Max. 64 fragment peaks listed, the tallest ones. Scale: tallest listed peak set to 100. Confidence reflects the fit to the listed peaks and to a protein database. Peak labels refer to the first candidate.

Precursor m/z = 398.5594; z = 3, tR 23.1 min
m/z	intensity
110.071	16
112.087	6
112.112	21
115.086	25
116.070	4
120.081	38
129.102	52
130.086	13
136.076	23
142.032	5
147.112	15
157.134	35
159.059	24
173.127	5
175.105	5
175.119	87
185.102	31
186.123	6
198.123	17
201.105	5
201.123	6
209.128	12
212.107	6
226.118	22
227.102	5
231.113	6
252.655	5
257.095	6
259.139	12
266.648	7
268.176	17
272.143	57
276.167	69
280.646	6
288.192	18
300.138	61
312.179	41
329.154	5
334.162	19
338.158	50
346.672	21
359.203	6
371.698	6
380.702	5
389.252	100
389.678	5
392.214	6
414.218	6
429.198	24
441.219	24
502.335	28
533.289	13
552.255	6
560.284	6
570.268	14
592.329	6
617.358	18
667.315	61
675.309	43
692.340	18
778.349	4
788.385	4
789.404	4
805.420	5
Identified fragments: 175.119 = y1 +R | 276.167 = y2 +T | 389.252 = y3 +L | 502.335 = y4 +L | 617.358 = y5 +D | 533.289 = y8++ +RYE | 692.340 = b5 | 346.672 = b5++ | 805.420 = b6 +L | 259.139 = y2-NH3 | 186.123 = y3-H2O++ | 268.176 = b2-NH3 | 560.284 = b4-NH3 | 280.646 = b4-NH3++ | 675.309 = b5-NH3 | 338.158 = b5-NH3++ | 112.087 = imm R-NH3 | 136.076 = imm Y
Leading candidate: KRYEDLLTR (0.99)
Modifications: none
Formula: C52H88N16O16
Calculated monoisotopic mass: 1192.6564 Da
Precursor mass error: -0.0 ppm
Cleavages seen: 6 of 8
Organism: Homo sapiens

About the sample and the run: Organism: Homo sapiens. Conditions of this sample: strain: LN308 glioblastoma cell line; material: conditioned medium (secretome); medium: serum-free DMEM; extract: ethanol-precipitated proteins, tryptic digest. Proteolytic enzyme: trypsin. Instrument used: Q Exactive. Fragmentation used: HCD.